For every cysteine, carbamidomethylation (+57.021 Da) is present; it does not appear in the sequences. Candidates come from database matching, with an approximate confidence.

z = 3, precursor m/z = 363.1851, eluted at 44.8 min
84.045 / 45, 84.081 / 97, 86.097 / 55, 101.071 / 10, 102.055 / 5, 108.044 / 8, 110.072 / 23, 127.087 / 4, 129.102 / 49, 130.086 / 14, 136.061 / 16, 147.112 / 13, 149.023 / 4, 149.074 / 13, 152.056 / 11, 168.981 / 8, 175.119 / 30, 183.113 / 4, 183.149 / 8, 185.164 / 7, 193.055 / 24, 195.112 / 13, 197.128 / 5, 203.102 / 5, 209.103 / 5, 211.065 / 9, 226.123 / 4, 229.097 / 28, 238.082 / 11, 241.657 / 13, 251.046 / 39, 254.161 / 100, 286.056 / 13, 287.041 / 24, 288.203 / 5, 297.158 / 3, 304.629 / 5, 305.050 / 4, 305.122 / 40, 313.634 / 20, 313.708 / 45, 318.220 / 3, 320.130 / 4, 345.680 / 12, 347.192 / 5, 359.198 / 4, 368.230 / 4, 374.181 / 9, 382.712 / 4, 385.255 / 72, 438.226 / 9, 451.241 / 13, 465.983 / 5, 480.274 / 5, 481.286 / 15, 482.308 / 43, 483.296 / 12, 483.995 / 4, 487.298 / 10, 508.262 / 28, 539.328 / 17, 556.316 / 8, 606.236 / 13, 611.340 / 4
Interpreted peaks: 175.119 -> y1, 288.203 -> y2, 385.255 -> y3, 482.308 -> y4, 241.657 -> y4²⁺, 539.328 -> y5, 254.161 -> b2, 606.236 -> b5, 368.230 -> y3-NH3, 451.241 -> b4-H3PO4, 226.123 -> b4-H3PO4²⁺, 508.262 -> b5-H3PO4, 84.045 -> imm Q-NH3, 86.097 -> imm L/I, 101.071 -> imm Q
Best match: RPS[+79.9663]QGPPIR (prob. 0.99)
Mods: phosphorylation on S3 | Chemical formula: C43H75N16O15P | Calculated mass: 1086.5335 Da | Intensity explained: 40% | Backbone bonds with an ion: 6 of 8 | Precursor neutral mass: 1086.533 Da | Stretches of unproven order: R1-P2, S3-Q4

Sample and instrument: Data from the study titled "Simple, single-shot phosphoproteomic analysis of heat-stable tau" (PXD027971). Organisms in this study: Macaca mulatta and Rattus norvegicus. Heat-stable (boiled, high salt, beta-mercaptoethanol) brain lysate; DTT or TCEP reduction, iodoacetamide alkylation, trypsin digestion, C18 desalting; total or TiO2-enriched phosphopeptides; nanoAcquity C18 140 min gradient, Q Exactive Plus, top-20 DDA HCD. Sample details: material: dorsolateral prefrontal cortex; time: 25.3 years of age; age group: aged; extract: heat-stable fraction, TiO2 phosphopeptide enrichment. Enzymatic digestion was performed using trypsin.